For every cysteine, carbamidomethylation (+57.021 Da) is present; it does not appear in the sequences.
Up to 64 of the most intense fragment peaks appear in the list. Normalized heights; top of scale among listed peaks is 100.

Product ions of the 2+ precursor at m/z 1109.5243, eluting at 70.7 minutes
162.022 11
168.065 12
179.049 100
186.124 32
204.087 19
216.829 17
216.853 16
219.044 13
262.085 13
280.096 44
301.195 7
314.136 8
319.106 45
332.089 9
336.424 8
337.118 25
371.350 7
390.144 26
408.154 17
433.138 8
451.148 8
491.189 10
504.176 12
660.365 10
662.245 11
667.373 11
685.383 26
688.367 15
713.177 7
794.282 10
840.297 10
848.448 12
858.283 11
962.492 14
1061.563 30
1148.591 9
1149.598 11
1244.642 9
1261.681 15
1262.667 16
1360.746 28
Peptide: STGKPTLYNVSLVM[Oxidation]SDTAGTC, probability 0.99
Modified residues: oxidation on M14; Taxon: Homo sapiens; Precursor neutral mass: 2217.034 Da; Stretches of unproven order: S1-L7, M14-T17
Matched peaks:
y1 179.049
GK internal 186.124
y2-18 262.085
y2 280.096
y3-18 319.106
y3 337.118
y4-18 390.144
y4 408.154
M[Oxidation]SDT internal 451.148
y5-18 491.189
b7-18 667.373
b7 685.383
PTLYNV internal 688.367
y8-18 840.297
b8 848.448
y8 858.283
b9 962.492
b10 1061.563
b11 1148.591
b11 M+1 1149.598
b12-17 1244.642
b12 1261.681
b13 1360.746

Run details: The sample was taken from Homo sapiens. Experimental condition: material: wound fluid; clinical group: fingertip amputation wound; treatment: silicone finger cap. The proteins had been digested by trypsin. Analysis was carried out on Q Exactive HF.